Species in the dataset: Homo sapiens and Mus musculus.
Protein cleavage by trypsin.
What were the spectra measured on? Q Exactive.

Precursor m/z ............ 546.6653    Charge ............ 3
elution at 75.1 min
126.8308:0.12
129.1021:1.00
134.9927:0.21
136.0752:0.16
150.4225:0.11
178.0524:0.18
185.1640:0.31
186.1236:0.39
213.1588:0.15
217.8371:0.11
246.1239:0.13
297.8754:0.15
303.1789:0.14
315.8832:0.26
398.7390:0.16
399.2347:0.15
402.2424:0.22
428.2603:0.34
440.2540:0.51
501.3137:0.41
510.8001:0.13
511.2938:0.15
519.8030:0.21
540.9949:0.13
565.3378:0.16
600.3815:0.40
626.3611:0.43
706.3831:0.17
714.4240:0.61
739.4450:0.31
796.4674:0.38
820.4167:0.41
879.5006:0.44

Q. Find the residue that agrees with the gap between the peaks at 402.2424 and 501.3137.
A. They sit 99.0713 apart, and that matches valine (V) (residue mass 99.0684).

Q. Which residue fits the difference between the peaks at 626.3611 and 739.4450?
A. The spacing comes out at 113.0839. That corresponds to leucine or isoleucine (L/I), residue mass 113.0841.

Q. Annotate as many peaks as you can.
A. {"303.1789": "y3 +AGR", "402.2424": "y4 +V", "501.3137": "y5 +V", "600.3815": "y6 +V", "714.4240": "y7 +N", "428.2603": "b4", "626.3611": "b6 +PT", "739.4450": "b7 +L", "796.4674": "b8 +G", "398.7390": "b8++", "519.8030": "b10++ +KN", "510.8001": "b10-H2O++", "511.2938": "b10-NH3++", "186.1236": "internal GK", "399.2347": "internal GKNV"}

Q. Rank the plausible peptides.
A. RTGIPTLGKNVVVAGR, probability 99%